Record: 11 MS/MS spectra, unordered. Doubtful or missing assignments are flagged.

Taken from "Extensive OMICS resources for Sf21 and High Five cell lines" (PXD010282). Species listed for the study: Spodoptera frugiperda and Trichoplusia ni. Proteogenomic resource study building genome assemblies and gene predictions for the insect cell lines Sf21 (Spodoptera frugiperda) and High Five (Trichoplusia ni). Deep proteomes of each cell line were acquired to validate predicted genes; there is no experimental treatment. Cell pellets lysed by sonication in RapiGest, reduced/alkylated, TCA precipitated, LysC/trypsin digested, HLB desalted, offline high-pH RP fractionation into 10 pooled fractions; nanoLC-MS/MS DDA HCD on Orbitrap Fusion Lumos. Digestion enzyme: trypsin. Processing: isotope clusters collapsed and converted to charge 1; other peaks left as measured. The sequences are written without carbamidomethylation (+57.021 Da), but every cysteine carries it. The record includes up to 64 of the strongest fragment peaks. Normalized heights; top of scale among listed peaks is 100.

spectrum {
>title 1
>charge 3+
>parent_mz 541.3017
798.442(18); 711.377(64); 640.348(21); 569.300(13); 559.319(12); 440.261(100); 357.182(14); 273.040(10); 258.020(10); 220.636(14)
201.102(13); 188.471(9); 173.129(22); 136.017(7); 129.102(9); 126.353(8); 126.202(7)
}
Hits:
1. SLQDLVAALAAEPAPR	fairly high
Peaks accounted for: 440.261 is y4 | 220.636 is y4(2+) | 569.300 is y5 | 640.348 is y6 | 711.377 is y7 | 798.442 is b8 | 173.129 is a2

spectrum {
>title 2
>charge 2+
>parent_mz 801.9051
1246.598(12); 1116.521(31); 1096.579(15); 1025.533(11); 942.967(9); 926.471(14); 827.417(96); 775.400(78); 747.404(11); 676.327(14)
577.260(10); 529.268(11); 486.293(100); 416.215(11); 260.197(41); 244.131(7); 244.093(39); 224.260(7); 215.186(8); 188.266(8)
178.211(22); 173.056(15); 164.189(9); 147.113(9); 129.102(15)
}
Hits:
1. KDGFEVVPEDPELK via the M+1 peak	high
Peaks accounted for: 147.113 is y1 | 260.197 is y2 | 486.293 is y4 | 827.417 is y7 | 926.471 is y8 | 244.131 is b2 | 577.260 is b5 | 676.327 is b6 | 775.400 is b7 | 1116.521 is b10 | 129.102 is y1-H2O | 747.404 is a7 | 173.056 is internal DG

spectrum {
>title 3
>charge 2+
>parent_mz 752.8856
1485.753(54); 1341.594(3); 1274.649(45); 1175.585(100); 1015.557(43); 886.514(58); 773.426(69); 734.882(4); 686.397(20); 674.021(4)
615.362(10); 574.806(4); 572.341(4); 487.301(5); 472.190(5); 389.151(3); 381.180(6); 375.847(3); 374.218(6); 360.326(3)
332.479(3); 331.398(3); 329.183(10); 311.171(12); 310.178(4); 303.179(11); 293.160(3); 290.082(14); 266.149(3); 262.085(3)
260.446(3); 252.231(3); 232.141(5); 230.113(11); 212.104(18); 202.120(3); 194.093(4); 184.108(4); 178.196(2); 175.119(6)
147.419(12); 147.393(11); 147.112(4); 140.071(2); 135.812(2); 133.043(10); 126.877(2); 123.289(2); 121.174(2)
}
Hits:
1. QTVCELSAQLAAGR via the M+1 peak	high
Peaks accounted for: 175.119 is y1 | 232.141 is y2 | 303.179 is y3 | 374.218 is y4 | 487.301 is y5 | 615.362 is y6 | 686.397 is y7 | 773.426 is y8 | 886.514 is y9 | 1015.557 is y10 | 1175.585 is y11 | 1274.649 is y12 | 230.113 is b2 | 329.183 is b3 | 212.104 is b2-H2O | 311.171 is b3-H2O | 472.190 is b4-NH3 | 202.120 is a2 | 262.085 is internal CE-CO | 290.082 is internal CE | 389.151 is internal VCE | 133.043 is Imm-C(cam)

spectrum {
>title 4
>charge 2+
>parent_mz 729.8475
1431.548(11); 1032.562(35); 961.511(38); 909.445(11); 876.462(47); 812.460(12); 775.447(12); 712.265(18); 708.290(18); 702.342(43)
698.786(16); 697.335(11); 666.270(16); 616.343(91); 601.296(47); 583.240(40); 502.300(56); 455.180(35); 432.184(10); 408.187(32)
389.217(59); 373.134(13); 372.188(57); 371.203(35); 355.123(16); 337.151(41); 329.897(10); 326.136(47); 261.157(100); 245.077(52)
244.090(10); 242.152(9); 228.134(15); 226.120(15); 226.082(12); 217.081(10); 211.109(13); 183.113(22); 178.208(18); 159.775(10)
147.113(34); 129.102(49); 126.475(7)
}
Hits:
1. [Glu->pyro-Glu]-EVDEQM[Oxidation]LNIQNK	medium
Peaks accounted for: 147.113 is y1 | 261.157 is y2 | 389.217 is y3 | 502.300 is y4 | 616.343 is y5 | 876.462 is y7 | 211.109 is b2 | 326.136 is b3 | 455.180 is b4 | 583.240 is b5 | 129.102 is y1-H2O | 371.203 is y3-H2O | 372.188 is y3-NH3 | 812.460 is y7-CH4SO | 666.270 is b6-CH4SO | 712.265 is b6-H2O | 183.113 is a2 | 217.081 is internal DE-CO | 228.134 is internal LN | 242.152 is internal IQ | 245.077 is internal DE | 355.123 is internal DEQ-H2O | 373.134 is internal DEQ

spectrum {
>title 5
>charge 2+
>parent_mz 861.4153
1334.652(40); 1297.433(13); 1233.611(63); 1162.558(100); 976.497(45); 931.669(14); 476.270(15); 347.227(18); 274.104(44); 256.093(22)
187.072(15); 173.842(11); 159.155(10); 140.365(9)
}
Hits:
1. DASLTAGESEANVESLK via the M+1 peak	high
Peaks accounted for: 347.227 is y3 | 476.270 is y4 | 976.497 is y9 | 1162.558 is y11 | 1233.611 is y12 | 1334.652 is y13 | 187.072 is b2 | 274.104 is b3 | 256.093 is b3-H2O

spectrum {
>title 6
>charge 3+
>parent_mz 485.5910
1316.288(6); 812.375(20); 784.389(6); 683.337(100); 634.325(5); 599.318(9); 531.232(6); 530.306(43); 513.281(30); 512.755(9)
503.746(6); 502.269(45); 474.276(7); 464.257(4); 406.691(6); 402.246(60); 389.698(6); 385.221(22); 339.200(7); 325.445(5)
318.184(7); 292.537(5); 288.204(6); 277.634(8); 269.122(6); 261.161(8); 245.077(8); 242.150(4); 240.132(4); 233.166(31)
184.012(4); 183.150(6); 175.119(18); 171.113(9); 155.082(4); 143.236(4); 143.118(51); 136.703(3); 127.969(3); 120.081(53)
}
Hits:
1. GLFIIDELQNLR plus an aluminium ion in place of three protons (+23.958 Da), site not determined	fairly high
Peaks accounted for: 175.119 is y1 | 288.204 is y2 | 402.246 is y3 | 530.306 is y4 | 512.755 is y8(2+) | 171.113 is b2 | 318.184 is b3 | 683.337 is b6 | 812.375 is b7 | 385.221 is y3-NH3 | 513.281 is y4-NH3 | 503.746 is y8-H2O(2+) | 634.325 is y10-NH3(2+) | 143.118 is a2 | 784.389 is a7 | 233.166 is internal LF-CO | 242.150 is internal LQ | 261.161 is internal LF | 120.081 is Imm-F

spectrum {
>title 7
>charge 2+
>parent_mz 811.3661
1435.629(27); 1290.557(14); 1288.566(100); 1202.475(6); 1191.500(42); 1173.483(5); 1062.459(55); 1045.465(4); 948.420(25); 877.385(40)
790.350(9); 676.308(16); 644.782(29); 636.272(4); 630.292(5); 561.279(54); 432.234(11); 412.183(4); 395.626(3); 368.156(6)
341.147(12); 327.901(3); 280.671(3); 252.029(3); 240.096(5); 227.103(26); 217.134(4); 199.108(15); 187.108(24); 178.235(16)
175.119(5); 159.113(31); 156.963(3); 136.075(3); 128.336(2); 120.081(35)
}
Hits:
1. SVFPENASNN[Deamidated]EWAR	high
Peaks accounted for: 175.119 is y1 | 432.234 is y3 | 561.279 is y4 | 676.308 is y5 | 790.350 is y6 | 877.385 is y7 | 948.420 is y8 | 1062.459 is y9 | 1191.500 is y10 | 1288.566 is y11 | 644.782 is y11(2+) | 1435.629 is y12 | 187.108 is b2 | 636.272 is y11-NH3(2+) | 1173.483 is b11-NH3 | 159.113 is a2 | 199.108 is internal PE-CO | 227.103 is internal PE | 341.147 is internal PEN | 412.183 is internal PENA | 120.081 is Imm-F

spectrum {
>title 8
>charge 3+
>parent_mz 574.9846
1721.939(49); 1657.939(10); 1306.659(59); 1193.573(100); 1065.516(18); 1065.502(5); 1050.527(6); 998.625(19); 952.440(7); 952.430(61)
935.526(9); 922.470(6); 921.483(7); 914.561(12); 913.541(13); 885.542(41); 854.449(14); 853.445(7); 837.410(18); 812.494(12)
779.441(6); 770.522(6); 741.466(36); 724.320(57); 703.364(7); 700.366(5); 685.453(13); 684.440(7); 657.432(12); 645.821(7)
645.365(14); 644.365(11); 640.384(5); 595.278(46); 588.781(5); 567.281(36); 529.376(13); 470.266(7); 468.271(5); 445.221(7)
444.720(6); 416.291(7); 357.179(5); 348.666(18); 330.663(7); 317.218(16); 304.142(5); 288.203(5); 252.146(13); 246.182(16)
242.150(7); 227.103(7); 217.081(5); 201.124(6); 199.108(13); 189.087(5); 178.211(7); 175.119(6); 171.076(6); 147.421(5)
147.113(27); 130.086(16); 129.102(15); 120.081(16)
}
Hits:
1. M[Oxidation]RPGHELDLQLVAVK via the M+1 peak	fairly high
2. MRP[Oxidation]GHELDLQLVAVK via the M+1 peak	very low
The site of the modification is ambiguous.
Peaks accounted for for the first candidate: 147.113 is y1 | 246.182 is y2 | 317.218 is y3 | 416.291 is y4 | 529.376 is y5 | 657.432 is y6 | 770.522 is y7 | 885.542 is y8 | 998.625 is y9 | 304.142 is b2 | 595.278 is b5 | 724.320 is b6 | 837.410 is b7 | 952.430 is b8 | 1065.516 is b9 | 1193.573 is b10 | 1306.659 is b11 | 703.364 is b12(2+) | 129.102 is y1-H2O | 130.086 is y1-NH3 | 779.441 is y14-NH3(2+) | 588.781 is b10-NH3(2+) | 567.281 is a5 | 1721.939 is p | 242.150 is internal LQ | 357.179 is internal DLQ

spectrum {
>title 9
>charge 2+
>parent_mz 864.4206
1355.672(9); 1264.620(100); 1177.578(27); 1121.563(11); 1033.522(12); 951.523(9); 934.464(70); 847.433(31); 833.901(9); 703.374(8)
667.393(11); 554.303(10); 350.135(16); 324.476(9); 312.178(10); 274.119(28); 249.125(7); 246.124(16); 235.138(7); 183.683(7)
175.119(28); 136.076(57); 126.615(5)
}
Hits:
1. ADYLSGSVSGSLQATDR via the M+1 peak	high
Peaks accounted for: 175.119 is y1 | 703.374 is y6 | 847.433 is y8 | 934.464 is y9 | 1033.522 is y10 | 1177.578 is y12 | 1264.620 is y13 | 350.135 is b3 | 136.076 is Imm-Y

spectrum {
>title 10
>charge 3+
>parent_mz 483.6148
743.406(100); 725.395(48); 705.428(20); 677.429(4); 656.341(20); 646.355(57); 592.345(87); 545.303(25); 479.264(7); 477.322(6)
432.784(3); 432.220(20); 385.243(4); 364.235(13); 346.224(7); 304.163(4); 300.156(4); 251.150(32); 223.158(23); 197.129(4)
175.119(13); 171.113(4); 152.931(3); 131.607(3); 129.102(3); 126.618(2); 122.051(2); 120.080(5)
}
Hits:
1. HILIDLPTLQER via the M+1 peak	high
Peaks accounted for: 175.119 is y1 | 304.163 is y2 | 432.220 is y3 | 545.303 is y4 | 646.355 is y5 | 743.406 is y6 | 251.150 is b2 | 364.235 is b3 | 477.322 is b4 | 592.345 is b5 | 705.428 is b6 | 725.395 is y6-H2O | 346.224 is b3-H2O | 223.158 is a2

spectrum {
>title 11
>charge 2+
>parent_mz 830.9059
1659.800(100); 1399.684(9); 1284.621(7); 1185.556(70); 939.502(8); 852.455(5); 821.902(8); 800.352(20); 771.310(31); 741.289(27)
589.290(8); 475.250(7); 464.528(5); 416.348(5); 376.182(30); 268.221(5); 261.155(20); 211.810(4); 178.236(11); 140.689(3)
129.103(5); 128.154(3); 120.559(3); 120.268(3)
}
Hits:
1. VGREEPAISMDVN[Deamidated]GGK via the M+1 peak	fairly high
Peaks accounted for: 261.155 is y3 | 376.182 is y4 | 475.250 is y5 | 852.455 is b8 | 1185.556 is b11 | 1284.621 is b12 | 129.103 is a2 | 1659.800 is p